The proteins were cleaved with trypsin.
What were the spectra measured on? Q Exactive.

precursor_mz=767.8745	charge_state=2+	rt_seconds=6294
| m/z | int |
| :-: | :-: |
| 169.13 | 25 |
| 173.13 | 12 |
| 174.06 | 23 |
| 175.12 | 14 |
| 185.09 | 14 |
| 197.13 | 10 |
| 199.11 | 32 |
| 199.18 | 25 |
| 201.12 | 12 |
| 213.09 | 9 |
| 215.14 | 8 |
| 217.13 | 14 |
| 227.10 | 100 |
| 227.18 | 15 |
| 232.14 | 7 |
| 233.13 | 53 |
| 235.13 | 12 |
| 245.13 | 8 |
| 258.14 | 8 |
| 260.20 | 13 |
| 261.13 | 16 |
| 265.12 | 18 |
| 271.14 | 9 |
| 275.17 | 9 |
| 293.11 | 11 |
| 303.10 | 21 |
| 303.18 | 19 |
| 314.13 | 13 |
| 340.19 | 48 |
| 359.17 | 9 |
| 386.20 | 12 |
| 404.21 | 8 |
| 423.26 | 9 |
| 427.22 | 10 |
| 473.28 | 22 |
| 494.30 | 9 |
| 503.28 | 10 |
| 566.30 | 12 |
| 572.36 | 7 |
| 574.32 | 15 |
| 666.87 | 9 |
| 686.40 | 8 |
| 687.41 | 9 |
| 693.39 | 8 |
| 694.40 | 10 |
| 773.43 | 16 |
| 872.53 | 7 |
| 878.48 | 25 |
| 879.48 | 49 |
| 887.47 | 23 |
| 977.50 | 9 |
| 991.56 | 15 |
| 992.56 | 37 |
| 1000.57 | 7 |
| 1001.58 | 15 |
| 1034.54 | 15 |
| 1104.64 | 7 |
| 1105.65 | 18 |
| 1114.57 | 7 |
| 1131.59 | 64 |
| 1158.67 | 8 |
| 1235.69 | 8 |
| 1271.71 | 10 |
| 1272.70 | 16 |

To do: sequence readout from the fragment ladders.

With m/z 767.8745 and charge 2+, the precursor has a neutral mass of 1533.734 Da.

Start at 19.018 (water plus a proton) and follow the y series from the C-terminus:
y1 175.12: +156.10 = R
y2 232.14: +57.02 = G
y3 303.18: +71.04 = A
y5 473.28: +170.10 = maybe A + V, or G + L/I; order not shown
y6 572.36: +99.08 = V
y7 686.40: +114.04 = N
y8 773.43: +87.03 = S
y9 887.47: +114.04 = N
y10 1034.54: +147.07 = F
y11 1131.59: +97.05 = P
MH+ exceeds the last y ion by 403.15, corresponding to a gap, left open

Starting from a proton (1.007), the b series reads from the N-terminus:
b1 174.06: +173.05 = M with the terminal +42.01
b2 303.10: +129.04 = E

Across the two ladders, b 303.10 to the complement of y 1131.59: 101.06 = T

Result: [Acetyl]-METPFNSNV{170.10}AGR, incomplete where a mass is shown.

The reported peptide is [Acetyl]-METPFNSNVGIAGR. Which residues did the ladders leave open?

170.10 Da is GI, whose residues add up to 170.106.
Calculated mass 1533.725 Da; observed 1533.734 Da.

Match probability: 99%
Peak labels:
175.12  y1
232.14  y2
303.18  y3
473.28  y5
572.36  y6
686.40  y7
773.43  y8
887.47  y9
1034.54  y10
1131.59  y11
566.30  y11++
174.06  b1
303.10  b2
1114.57  y11-NH3
271.14  internal NVG
359.17  internal PFN